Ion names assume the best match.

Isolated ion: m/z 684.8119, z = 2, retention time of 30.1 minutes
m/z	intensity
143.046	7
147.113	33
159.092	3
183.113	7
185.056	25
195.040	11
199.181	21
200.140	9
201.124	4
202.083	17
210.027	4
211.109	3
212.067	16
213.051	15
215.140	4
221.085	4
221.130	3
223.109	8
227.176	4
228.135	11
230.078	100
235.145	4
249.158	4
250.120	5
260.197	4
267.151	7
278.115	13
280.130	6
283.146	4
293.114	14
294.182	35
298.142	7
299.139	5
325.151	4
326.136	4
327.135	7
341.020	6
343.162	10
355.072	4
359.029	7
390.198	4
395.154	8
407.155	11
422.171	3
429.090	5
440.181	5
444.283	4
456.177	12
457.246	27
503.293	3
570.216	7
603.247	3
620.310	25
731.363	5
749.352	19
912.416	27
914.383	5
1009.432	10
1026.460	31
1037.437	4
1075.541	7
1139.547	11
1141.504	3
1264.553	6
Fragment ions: 147.11 y1 +K, 294.18 y2 +F, 457.25 y3 +Y, 620.31 y4 +Y, 749.35 y5 +E, 912.42 y6 +Y, 1026.46 y7 +N, 1139.55 y8 +L, 230.08 b2 +DN, 343.16 b3 +L, 1009.43 y7-NH3, 212.07 b2-H2O, 213.05 b2-NH3, 325.15 b3-H2O, 326.14 b3-NH3, 440.18 b4-NH3, 603.25 b5-NH3, 202.08 a2, 200.14 internal NL-CO, 228.14 internal NL, 250.12 internal NY-CO, 278.12 internal NY, 293.11 internal YE, 299.14 internal YY-CO, 327.14 internal YY, 407.16 internal NYE, 456.18 internal YEY
Assignment: DNLNYEYYFK - confident
Mods: none
Elemental formula: C65H85N13O20
Matched intensity: 68%
Cleavages seen: 8 of 9
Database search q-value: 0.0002
Stretches of unproven order: D1-N2

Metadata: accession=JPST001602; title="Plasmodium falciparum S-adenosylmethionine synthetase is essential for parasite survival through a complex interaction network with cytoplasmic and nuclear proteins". Experimental condition: organism: Plasmodium falciparum; strain: NF54; extract: streptavidin pull-down of biotinylated proteins; method: nanoLC-MS/MS Orbitrap Exploris 480 DDA positive mode. The proteins were cleaved with trypsin. The spectra were recorded with HCD fragmentation.